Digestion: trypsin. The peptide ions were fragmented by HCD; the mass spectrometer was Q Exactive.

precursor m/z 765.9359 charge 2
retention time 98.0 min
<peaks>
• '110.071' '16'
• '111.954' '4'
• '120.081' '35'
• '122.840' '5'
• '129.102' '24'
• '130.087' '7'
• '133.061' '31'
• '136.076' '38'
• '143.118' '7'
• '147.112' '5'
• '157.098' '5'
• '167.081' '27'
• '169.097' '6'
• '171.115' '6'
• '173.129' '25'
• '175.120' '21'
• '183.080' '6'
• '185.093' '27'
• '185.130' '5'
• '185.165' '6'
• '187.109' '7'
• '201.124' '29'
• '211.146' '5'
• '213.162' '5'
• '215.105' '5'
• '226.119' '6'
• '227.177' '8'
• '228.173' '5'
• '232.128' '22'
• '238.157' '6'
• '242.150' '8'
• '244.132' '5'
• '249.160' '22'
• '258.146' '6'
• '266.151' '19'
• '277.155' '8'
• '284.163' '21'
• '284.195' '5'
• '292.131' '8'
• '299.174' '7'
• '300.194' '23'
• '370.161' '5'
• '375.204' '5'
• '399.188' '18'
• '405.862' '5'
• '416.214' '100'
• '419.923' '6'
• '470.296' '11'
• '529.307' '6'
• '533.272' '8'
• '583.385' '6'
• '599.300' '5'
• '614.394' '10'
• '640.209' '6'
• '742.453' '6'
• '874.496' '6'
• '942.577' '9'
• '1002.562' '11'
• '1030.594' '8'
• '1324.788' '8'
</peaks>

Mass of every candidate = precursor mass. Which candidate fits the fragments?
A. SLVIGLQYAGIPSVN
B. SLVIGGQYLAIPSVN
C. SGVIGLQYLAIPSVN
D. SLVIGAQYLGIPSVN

Choice A, SLVIGLQYAGIPSVN.

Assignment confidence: almost certain, 99%
Interpreted peaks: {"y1": 133.06, "y2": 232.13, "y4": 416.21, "y5": 529.31, "b2": 201.12, "b3": 300.19, "b5": 470.30, "b6": 583.39, "b8": 874.50, "b10": 1002.56, "y2-NH3": 215.11, "y4-NH3": 399.19, "a2": 173.13, "IG-CO internal": 143.12, "PS-CO internal": 157.10, "PS-H2O internal": 167.08, "SV-H2O internal": 169.10, "IG internal": 171.12, "PS internal": 185.09, "SV internal": 187.11, "IP internal": 211.15, "LQ internal": 242.15, "PSV-H2O internal": 266.15, "PSV internal": 284.16, "IGL internal": 284.20, "QY internal": 292.13, "GLQ internal": 299.17, "immonium Y": 136.08}